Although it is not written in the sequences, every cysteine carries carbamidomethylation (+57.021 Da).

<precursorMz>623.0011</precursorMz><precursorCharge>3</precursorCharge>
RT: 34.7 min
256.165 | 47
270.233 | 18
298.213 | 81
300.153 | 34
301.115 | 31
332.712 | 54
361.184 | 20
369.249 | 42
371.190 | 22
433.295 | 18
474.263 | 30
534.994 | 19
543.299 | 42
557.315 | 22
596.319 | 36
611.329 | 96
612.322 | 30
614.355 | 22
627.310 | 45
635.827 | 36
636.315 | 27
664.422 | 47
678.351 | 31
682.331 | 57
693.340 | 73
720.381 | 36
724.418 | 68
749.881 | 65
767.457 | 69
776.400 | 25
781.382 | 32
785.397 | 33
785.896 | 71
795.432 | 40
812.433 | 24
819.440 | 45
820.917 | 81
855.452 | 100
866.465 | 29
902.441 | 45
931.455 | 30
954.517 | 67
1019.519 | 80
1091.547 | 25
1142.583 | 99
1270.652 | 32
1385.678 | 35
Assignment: LLAALDQGMVMIHLDAR, probability 0.99
Elemental formula: C81H139N23O23S2; Precursor error: -2.2 ppm; Bond coverage: 12 of 16; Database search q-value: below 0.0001; Source protein: Stringent starvation protein B (MXAN_2058, Q1DAN6); Location: 13-29; Precursor neutral mass: 1865.981 Da; Order not fixed by the main ion series: G8-M9, D15-R17
What each peak is:
855.452: y7
1142.583: y10
611.329: y5
298.213: b3
820.917: y15^2
693.340: y12^2
724.418: y6
954.517: y8
749.881: y13^2
256.165: int. LAA
627.310: y11-NH3^2
369.249: b4
635.827: y11^2
1385.678: y12
785.397: y14^2
1270.652: y11
301.115: int. DQG
474.263: y4
776.400: y14-H2O^2
361.184: y3

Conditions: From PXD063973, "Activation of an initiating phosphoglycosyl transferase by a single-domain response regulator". The analysed material came from Myxococcus xanthus DK 1622. Conditions of this sample: strain: DK1622 background; material: cells. Peptides were generated by digestion with trypsin. These are HCD spectra acquired on Orbitrap Exploris 480.